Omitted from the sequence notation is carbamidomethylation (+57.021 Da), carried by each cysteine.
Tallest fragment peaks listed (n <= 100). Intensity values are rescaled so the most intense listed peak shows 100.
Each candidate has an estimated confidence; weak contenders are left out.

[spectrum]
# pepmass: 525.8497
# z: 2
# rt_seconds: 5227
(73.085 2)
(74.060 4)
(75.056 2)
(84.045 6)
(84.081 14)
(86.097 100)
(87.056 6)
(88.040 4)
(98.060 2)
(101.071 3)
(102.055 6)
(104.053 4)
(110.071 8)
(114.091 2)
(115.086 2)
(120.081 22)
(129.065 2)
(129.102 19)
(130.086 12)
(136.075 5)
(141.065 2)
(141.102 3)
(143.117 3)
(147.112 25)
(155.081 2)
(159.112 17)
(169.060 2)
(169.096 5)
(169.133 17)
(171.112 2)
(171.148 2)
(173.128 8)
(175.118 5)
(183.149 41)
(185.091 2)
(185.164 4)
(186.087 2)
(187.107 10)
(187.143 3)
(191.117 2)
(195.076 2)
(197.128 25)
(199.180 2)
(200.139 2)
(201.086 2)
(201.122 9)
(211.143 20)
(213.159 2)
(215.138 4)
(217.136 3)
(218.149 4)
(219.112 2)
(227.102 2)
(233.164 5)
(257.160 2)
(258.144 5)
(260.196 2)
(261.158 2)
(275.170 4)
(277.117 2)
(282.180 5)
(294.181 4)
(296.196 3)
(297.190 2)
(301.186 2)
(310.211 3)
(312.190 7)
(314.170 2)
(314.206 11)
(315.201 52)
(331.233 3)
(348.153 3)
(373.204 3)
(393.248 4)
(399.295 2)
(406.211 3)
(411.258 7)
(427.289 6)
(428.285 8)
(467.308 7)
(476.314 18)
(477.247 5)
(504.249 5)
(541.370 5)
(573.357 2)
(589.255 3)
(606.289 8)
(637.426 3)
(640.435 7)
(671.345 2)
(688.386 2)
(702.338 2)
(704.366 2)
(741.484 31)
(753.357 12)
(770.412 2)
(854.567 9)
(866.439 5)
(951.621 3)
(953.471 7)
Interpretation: VPITVIIPAK
Match confidence: 99%
Chemical formula: C51H91N11O12 | Calculated mass: 1049.6849 Da | Bond coverage: 9 of 9 | Source protein: Tripeptidyl-peptidase 2 (TPP2, A0A671TKE1) | Location: 630-639 | Observed mass: 1049.685 Da | Residues the ladder does not order: none
Ion assignments: imm. T at 74.060, imm. K-NH3 at 84.081, imm. L/I at 86.097, y1-H2O at 129.102, y1-NH3 at 130.086, int(PA-CO) at 141.102, y1 at 147.112, int(PA) at 169.096, a2 at 169.133, int(PI-CO) at 183.149, int(VI-CO) at 185.164, int(IT-CO) at 187.143, b2 at 197.128, y2-H2O at 200.139, y2-NH3 at 201.122, int(PI) at 211.143, int(VI) at 213.159, int(IT) at 215.138, y2 at 218.149, int(IPA) at 282.180, int(PIT-H2O) at 294.181, int(ITV-H2O) at 296.196, y3-H2O at 297.190, b3 at 310.211, int(PIT) at 312.190, int(ITV) at 314.206, y3 at 315.201, b4-H2O at 393.248, b4 at 411.258, int(ITVI) at 427.289, y4 at 428.285, y9-H2O++ at 467.308, y9++ at 476.314, y5 at 541.370, int(PITVII) at 637.426, y6 at 640.435, y7 at 741.484, y8 at 854.567, y9 at 951.621
Likely also present: VSLFEAMQK, 2+, precursor 526.78. Ions: b2 at 187.107, y2 at 275.170, y3 at 406.211, y4 at 477.247, y5 at 606.289, y6 at 753.357, y7 at 866.439, y8 at 953.471

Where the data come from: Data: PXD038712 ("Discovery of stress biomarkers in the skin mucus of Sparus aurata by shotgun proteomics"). Sample source (organism): Sparus aurata. Recorded for this sample: material: skin mucus; treatment: hypoxia. Enzyme used for proteolysis: trypsin. Tandem mass spectra were obtained on Q Exactive.